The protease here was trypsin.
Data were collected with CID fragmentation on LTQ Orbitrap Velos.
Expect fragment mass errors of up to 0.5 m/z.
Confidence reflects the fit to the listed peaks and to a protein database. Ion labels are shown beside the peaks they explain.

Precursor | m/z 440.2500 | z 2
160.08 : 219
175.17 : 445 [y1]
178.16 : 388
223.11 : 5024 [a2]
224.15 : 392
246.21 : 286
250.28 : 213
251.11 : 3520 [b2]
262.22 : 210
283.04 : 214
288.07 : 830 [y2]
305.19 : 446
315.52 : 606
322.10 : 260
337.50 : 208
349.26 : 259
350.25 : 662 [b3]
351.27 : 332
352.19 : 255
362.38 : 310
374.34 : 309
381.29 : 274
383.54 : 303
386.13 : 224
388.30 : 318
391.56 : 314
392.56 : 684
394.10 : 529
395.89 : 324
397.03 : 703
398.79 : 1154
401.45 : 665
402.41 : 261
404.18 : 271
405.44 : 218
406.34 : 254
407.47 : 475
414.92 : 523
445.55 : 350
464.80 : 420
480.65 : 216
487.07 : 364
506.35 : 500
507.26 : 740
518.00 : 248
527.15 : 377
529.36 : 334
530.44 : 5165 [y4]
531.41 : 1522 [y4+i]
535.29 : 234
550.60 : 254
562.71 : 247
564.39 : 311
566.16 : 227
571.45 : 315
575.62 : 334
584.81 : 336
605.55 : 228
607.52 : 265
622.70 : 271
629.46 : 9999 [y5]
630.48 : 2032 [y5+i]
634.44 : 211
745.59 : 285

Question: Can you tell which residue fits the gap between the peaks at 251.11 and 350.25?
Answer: A difference of 99.14 is observed; it matches valine (V), residue mass 99.07.

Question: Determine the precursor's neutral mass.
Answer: The calculation (m/z − 1.00728) × 2 returns 878.485 Da.

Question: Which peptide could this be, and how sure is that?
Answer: SYVEIIR (confidence 0.98)

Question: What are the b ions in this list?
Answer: b2 and b3.

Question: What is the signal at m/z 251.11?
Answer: m/z 251.11 is identified as b2, representing the first 2 residues (SY), charge 1+.